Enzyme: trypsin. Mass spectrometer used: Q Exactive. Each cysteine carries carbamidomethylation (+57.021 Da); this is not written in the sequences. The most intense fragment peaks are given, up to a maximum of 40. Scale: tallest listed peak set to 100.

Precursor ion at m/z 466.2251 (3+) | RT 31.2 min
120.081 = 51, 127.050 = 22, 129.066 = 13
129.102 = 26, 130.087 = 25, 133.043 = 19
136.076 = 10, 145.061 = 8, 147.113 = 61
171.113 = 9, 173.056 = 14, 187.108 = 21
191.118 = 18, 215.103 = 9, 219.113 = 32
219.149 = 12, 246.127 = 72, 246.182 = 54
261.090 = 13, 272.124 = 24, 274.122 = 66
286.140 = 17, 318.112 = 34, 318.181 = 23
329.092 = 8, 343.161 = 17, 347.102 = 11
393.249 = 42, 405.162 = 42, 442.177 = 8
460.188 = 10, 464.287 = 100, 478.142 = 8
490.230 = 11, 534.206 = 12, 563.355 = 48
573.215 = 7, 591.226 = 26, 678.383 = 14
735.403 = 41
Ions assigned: 147.11 -> y1+ +K | 246.18 -> y2+ +V | 393.25 -> y3+ +F | 464.29 -> y4+ +A | 563.36 -> y5+ +V | 678.38 -> y6+ +D | 735.40 -> y7+ +G | 274.12 -> b2+ +CL | 405.16 -> b3+ +M | 534.21 -> b4+ +E | 591.23 -> b5+ +G | 129.10 -> y1-H2O+ | 130.09 -> y1-NH3+ | 573.22 -> b5-H2O+ | 133.04 -> a1+ | 246.13 -> a2+ | 129.07 -> int. GA | 145.06 -> int. GD-CO | 171.11 -> int. VA | 173.06 -> int. GD | 187.11 -> int. DV-CO | 191.12 -> int. AF-CO | 215.10 -> int. DV | 219.11 -> int. AF | 261.09 -> int. ME | 272.12 -> int. GDV | 286.14 -> int. DVA | 318.11 -> int. MEG | 318.18 -> int. VAF | 343.16 -> int. AGDV | 120.08 -> Imm-F
Peptide call: CLMEGAGDVAFVK (secure)
Molecular formula: C60H97N15O19S2; Calculated mass: 1395.6527 Da; Intensity explained: 91%; Cleavages seen: 11 of 12; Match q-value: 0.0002; Protein match: Serotransferrin (TF, Q29443); Protein positions: 217-229; Taxon: Bos taurus; Order taken from the database: C1-L2